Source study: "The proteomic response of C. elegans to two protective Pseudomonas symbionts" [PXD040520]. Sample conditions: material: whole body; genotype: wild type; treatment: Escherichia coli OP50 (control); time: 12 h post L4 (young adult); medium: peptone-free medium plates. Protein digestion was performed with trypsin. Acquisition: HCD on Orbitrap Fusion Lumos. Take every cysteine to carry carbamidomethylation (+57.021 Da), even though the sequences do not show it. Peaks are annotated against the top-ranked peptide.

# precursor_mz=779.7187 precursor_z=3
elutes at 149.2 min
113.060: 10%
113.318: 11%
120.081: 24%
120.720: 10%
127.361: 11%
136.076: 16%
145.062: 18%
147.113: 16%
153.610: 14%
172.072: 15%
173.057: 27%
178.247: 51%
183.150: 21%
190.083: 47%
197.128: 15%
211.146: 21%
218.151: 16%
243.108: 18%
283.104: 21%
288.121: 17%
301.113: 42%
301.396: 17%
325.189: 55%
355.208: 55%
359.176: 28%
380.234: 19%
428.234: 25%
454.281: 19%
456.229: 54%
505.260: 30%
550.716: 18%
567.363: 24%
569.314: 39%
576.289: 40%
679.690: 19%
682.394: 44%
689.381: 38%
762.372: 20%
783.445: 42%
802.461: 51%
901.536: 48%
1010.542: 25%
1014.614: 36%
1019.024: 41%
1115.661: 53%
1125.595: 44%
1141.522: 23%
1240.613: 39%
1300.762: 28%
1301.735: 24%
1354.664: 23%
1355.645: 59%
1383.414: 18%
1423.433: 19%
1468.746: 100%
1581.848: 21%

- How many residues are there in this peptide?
  The peptide has 22 residues.

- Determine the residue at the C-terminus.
  K = lysine.

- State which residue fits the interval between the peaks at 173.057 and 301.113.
  Delta = 128.056; match: glutamine (Q) (residue mass 128.059).

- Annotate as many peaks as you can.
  [(147.113, "y1 +K"), (218.151, "y2 +A"), (355.208, "y3 +H"), (454.281, "y4 +V"), (567.363, "y5 +L"), (682.394, "y6 +N(+0.98)"), (783.445, "y7 +T"), (1125.595, "y11"), (1240.613, "y12 +D"), (1355.645, "y13 +D"), (1468.746, "y14 +L"), (1019.024, "y19++"), (679.690, "y19+++"), (173.057, "b2 +DG"), (301.113, "b3 +Q"), (283.104, "b3-H2O"), (145.062, "a2"), (325.189, "int. PLN"), (359.176, "int. LNM"), (456.229, "int. PLNM"), (569.314, "int. PLNMI")]

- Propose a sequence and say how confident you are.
  DGQPLNMILDDGGDLTN(+0.98)LVHAK (0.99)